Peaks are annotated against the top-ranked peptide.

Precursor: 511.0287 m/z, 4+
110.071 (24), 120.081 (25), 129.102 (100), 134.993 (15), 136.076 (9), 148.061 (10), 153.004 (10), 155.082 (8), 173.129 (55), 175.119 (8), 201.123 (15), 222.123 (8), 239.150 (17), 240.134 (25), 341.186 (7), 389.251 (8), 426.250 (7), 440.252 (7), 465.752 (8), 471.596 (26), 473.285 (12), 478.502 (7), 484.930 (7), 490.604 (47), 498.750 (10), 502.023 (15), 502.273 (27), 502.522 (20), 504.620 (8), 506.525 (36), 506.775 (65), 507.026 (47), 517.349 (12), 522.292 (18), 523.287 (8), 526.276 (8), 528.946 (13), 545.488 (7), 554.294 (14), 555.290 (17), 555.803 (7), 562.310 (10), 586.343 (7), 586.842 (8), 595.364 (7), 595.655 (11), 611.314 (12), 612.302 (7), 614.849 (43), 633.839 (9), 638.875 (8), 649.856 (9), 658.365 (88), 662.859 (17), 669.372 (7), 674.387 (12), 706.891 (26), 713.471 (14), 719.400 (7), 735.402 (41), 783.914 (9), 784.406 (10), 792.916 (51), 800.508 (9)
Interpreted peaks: 120.081 (b2-H2O(2+)) | 155.082 (int. GP) | 173.129 (int. TV-CO) | 201.123 (int. TV) | 239.150 (b2-H2O) | 240.134 (b2-NH3) | 341.186 (b3-NH3) | 440.252 (b4-NH3) | 465.752 (y8(2+)) | 471.596 (y13(3+)) | 473.285 (y5) | 490.604 (y14(3+)) | 506.525 (precursor-H2O(4+)) | 506.775 (precursor-NH3(4+)) | 507.026 (precursor-NH3(4+) isotope) | 522.292 (y9(2+)) | 528.946 (y15(3+)) | 554.294 (b5-H2O) | 586.343 (y10(2+)) | 586.842 (y10(2+) isotope) | 595.655 (y17(3+)) | 611.314 (b6-H2O) | 612.302 (b6-NH3) | 614.849 (y11(2+)) | 649.856 (y12-NH3(2+)) | 658.365 (y12(2+)) | 669.372 (int. PSGKLW) | 706.891 (y13(2+)) | 735.402 (y14(2+)) | 783.914 (y15-H2O(2+)) | 784.406 (y15-NH3(2+)) | 792.916 (y15(2+))
Suggested sequence: QKTVDGPSGKLWRDGRGAL
Confidence in the match: 0.99
Monoisotopic mass: 2040.0865 Da
Error: -0.4 ppm
Cleavages seen: 10 of 18
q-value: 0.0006
Protein: Glyceraldehyde-3-phosphate dehydrogenase (GAPDH, P04406)
Protein positions: 185-203
Protein's organism: Homo sapiens
Measured neutral mass: 2040.086 Da

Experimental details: The study's record names Escherichia coli and Homo sapiens. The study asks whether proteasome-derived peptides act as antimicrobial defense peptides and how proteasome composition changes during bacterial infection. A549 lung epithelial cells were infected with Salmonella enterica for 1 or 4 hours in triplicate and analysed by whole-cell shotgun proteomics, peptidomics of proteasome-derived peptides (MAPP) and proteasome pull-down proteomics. Recorded for this sample: strain: A549; material: cells. Prep note: protease digestion skipped. The fragmentation method was HCD, and the measurements were made on Orbitrap Exploris 480.